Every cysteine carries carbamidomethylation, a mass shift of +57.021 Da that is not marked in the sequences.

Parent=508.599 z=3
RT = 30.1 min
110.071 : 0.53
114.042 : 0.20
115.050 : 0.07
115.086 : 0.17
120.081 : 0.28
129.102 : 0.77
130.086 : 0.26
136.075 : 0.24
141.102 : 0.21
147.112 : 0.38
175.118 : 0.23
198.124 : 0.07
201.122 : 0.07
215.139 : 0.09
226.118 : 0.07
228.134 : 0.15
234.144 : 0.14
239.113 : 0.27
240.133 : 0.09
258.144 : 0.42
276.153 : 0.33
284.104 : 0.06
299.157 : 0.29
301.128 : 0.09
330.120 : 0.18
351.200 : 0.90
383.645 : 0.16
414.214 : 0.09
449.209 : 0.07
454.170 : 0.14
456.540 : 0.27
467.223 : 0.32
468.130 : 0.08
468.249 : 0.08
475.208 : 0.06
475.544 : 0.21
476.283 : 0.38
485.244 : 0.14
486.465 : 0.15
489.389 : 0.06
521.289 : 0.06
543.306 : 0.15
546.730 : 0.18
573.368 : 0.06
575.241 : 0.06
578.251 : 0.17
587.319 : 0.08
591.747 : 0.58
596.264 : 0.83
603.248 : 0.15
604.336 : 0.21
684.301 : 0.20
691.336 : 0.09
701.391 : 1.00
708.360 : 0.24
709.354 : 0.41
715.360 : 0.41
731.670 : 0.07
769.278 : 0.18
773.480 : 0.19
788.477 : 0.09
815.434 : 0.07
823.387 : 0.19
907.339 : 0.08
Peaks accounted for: 147.112 = y(1)+ +K; 234.144 = y(2)+ +S; 476.283 = y(3)+ +K[+114.0429]; 604.336 = y(4)+ +Q; 701.391 = y(5)+ +P; 351.200 = y(5)++; 815.434 = y(6)+ +N; 239.113 = b(2)+ +HT; 467.223 = b(4)+ +LD; 596.264 = b(5)+ +E; 709.354 = b(6)+ +L; 823.387 = b(7)+ +N; 129.102 = y(1)-H2O+; 130.086 = y(1)-NH3+; 587.319 = y(4)-NH3+; 449.209 = b(4)-H2O+; 578.251 = b(5)-H2O+; 691.336 = b(6)-H2O+; 198.124 = int(PQ-CO); 215.139 = int(TL); 226.118 = int(PQ); 228.134 = int(LN); 110.071 = imm. H
Top candidate: HTLDELNPQK[+114.0429]SK
Posterior probability: 0.99
PTMs: a diglycine remnant of ubiquitin on K10
Chemical formula: C64H106N20O23
Intensity explained: 51%
Stretches of unproven order: H1-T2, L3-D4

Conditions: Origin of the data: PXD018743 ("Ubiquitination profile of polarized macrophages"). Taxonomy: Mus musculus. The sample: material: macrophages; treatment: vehicle (PBS); extract: K-ε-GG ubiquitin remnant peptide enrichment. Proteins were cut into peptides with trypsin. MS2 spectra: HCD, acquired on Q Exactive.